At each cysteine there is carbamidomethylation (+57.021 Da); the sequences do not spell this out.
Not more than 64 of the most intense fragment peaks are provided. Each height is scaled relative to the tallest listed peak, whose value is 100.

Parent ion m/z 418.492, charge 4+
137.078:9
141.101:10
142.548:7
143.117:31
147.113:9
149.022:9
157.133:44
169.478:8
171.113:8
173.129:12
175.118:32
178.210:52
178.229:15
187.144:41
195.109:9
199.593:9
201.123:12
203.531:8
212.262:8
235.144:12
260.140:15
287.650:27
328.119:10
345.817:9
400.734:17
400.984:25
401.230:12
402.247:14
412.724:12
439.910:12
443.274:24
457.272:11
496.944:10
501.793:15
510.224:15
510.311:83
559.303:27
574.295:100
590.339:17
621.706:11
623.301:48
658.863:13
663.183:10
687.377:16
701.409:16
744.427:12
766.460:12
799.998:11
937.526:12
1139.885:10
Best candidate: ALGLHK(gg)LHLPNTSR (confidence 99%)
Explained intensity: 32%
Backbone bonds with an ion: 8 of 13
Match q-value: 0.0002
From protein: Limb region 1 protein homolog (LMBR1, Q8WVP7)
Residues: 461-474
Protein's organism: Homo sapiens
Measured neutral mass: 1669.939 Da
Fragment annotation: 175.118: y1, 574.295: y5, 287.650: y5++, 687.377: y6, 412.724: y7++, 937.526: y8, 590.339: y9++, 658.863: y10++, 400.734: y13++++, 157.133: a2, 400.984: y13++++ 13C

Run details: Organism of origin: Homo sapiens. Experimental condition: strain: HEK293T; material: cells; genotype: mysterin ATPase mutant (K2426A/K2775A) overexpression; extract: K-ε-GG ubiquitin remnant peptide enrichment. Enzyme used for proteolysis: trypsin. These are HCD spectra acquired on Orbitrap Fusion Lumos.